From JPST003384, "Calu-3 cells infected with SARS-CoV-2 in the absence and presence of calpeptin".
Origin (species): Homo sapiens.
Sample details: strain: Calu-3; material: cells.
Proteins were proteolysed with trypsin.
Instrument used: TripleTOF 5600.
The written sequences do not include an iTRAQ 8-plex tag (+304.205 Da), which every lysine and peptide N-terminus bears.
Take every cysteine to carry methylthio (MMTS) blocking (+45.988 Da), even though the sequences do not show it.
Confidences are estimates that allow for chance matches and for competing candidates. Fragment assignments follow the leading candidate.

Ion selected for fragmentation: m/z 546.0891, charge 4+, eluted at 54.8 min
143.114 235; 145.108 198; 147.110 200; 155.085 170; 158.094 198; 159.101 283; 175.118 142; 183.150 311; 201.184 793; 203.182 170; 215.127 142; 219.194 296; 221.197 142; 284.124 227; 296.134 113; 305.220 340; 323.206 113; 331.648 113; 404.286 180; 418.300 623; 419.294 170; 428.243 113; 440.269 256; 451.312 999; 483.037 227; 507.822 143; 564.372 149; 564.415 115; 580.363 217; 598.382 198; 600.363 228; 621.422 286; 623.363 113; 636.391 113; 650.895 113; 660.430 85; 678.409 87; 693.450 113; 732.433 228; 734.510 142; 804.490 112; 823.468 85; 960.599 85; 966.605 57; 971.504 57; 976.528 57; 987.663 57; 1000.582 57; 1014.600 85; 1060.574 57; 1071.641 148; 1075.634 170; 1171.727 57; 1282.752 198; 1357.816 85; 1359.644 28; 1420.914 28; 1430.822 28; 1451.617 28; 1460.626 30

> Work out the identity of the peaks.
y1 +K: 451.312
y3 +GI: 621.422
y4 +L: 734.510
b4: 804.490
b6 2+ +PL: 507.822
b7 +G: 1071.641
b8 2+ +Q: 600.363
b9 2+ +T: 650.895
b9-H2O: 1282.752
b10-NH3: 1430.822

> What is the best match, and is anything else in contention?
1. FRPVPLGQTFLGIK, 99%

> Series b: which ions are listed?
b4, b6, b7, b8 and b9.